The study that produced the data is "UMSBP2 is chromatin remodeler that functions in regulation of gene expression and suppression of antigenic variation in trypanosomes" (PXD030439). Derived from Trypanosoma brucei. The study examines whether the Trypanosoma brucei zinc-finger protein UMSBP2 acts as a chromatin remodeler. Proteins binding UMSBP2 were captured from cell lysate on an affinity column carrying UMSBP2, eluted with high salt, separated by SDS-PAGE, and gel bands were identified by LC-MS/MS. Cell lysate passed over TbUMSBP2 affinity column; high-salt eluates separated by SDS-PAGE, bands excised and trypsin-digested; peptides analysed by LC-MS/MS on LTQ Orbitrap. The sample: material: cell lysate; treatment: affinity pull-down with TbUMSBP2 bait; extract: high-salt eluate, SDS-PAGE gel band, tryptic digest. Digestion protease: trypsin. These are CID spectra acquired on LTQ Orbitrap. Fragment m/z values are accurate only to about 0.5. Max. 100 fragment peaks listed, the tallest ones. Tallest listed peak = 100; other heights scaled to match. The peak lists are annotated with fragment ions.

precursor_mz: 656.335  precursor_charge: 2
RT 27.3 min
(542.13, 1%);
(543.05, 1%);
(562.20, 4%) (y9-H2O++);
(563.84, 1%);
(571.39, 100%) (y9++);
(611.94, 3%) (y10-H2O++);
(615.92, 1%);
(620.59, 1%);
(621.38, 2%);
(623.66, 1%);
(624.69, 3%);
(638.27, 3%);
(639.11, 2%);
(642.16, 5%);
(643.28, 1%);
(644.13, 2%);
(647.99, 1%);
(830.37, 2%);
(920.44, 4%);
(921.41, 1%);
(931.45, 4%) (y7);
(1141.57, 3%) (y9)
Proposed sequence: AVPLTEEYYAR
Match confidence: probable
Alternatives: none in contention
Molecular formula: C60H90N14O19
Bonds covered: 2 of 10
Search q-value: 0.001
Protein: Calpain-like cysteine peptidase, putative cysteine peptidase, Clan CA, family C2, putative (TB927.1.2100, Q4GZ11)
Position in protein: 591-601
Protein's organism: Trypanosoma brucei